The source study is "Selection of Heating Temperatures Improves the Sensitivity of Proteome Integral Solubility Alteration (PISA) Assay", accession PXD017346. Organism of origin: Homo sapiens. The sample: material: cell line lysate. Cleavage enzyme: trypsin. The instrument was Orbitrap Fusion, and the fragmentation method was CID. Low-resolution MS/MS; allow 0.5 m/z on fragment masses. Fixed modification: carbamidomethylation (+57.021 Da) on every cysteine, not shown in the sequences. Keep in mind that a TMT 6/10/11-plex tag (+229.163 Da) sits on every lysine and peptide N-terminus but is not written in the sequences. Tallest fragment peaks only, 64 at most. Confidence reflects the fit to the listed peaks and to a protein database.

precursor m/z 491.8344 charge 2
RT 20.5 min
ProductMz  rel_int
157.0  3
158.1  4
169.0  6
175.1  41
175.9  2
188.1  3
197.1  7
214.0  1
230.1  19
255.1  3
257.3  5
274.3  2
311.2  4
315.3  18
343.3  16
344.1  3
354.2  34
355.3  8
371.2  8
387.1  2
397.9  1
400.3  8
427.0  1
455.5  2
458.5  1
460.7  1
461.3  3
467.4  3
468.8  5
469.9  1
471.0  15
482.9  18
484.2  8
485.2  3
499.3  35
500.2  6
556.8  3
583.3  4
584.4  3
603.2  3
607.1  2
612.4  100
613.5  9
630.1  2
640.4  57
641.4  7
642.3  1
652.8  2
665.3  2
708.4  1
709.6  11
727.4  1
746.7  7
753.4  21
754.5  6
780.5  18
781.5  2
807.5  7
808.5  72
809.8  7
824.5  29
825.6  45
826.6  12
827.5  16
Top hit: LGVLPVR
Est. probability: 0.99
Modified residues: only the fixed ones | Calculated monoisotopic mass: 981.6538 Da | Matched intensity: 64% | Backbone bonds with an ion: 6 of 6 | Residues the ladder does not order: none
Labelled peaks: 157.0 -> y1-H2O; 158.1 -> y1-NH3; 175.1 -> y1; 315.3 -> a1; 343.3 -> b1; 354.2 -> y3-NH3; 355.3 -> y3-NH3 M+1; 371.2 -> y3; 400.3 -> b2; 467.4 -> y4-NH3; 482.9 -> precursor-H2O 2+; 499.3 -> b3; 500.2 -> b3 M+1; 583.3 -> y5; 612.4 -> b4; 613.5 -> b4 M+1; 640.4 -> y6; 641.4 -> y6 M+1; 709.6 -> b5; 780.5 -> a6; 808.5 -> b6